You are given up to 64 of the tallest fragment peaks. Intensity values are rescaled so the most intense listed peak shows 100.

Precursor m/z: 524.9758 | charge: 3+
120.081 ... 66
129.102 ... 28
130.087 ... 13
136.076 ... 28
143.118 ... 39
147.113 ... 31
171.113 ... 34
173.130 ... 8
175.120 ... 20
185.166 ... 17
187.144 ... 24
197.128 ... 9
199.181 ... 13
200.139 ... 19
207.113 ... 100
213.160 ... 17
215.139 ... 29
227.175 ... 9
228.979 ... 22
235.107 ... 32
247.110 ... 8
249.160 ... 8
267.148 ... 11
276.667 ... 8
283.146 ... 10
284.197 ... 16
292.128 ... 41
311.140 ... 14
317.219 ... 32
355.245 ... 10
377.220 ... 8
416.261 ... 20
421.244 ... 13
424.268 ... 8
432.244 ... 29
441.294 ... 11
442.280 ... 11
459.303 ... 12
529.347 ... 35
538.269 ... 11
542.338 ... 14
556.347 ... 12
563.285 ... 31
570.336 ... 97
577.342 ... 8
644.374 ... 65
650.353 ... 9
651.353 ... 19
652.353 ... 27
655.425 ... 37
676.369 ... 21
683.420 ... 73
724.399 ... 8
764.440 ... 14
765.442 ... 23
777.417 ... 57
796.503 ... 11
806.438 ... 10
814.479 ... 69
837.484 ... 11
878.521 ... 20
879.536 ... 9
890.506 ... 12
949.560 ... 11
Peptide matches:
  RVVSQLLTLMDGIK	0.99
Elemental formula: C69H125N19O20S; Calculated mass: 1571.9069 Da; Precursor error: -0.8 ppm; Bonds covered: 10 of 13; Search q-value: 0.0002; Measured neutral mass: 1571.906 Da; Order taken from the database: R1-V3, G12-I13
Fragment annotation: 570.336: b5, 683.420: b6, 120.081: b2-NH3++, 777.417: y7, 655.425: a6, 317.219: y3, 563.285: y5, 147.113: y1, 432.244: y4, 129.102: y1-H2O, 676.369: y6, 542.338: a5, 130.087: y1-NH3, 890.506: y8, 796.503: b7, 442.280: b4, 355.245: b3, 879.536: b8-H2O, 276.667: b5-H2O++, 424.268: b4-H2O

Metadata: Digested with trypsin. The mass spectrometer used was Orbitrap Exploris 480, with HCD as the fragmentation method.